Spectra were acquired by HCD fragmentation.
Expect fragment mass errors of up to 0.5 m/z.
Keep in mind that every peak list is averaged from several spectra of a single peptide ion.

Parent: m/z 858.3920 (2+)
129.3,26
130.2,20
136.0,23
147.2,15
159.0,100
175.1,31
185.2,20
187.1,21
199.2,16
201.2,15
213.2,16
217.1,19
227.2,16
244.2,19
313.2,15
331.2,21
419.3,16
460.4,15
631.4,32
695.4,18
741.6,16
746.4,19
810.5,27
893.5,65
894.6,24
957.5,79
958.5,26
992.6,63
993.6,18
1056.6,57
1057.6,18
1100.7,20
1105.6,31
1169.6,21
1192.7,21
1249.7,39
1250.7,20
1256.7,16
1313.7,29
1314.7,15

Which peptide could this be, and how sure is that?
SEWGSLVFDM[+15.9949]ELMR
Confidence: 90%
Runners-up: SEWGSLVFDMELM[+15.9949]R, probability 5%

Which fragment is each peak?
m/z 159.0: Imm-W
m/z 175.1: y1
m/z 199.2: b2-H2O
m/z 217.1: b2
m/z 419.3: y3
m/z 460.4: b4
m/z 695.4: y5
m/z 810.5: y6
m/z 957.5: y7
m/z 958.5: y7 M+1
m/z 1056.6: y8
m/z 1057.6: y8 M+1
m/z 1169.6: y9
m/z 1256.7: y10
m/z 1313.7: y11
m/z 1314.7: y11 M+1

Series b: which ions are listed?
b2 and b4.

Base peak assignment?
m/z 159.0 = Imm-W; the immonium ion of tryptophan.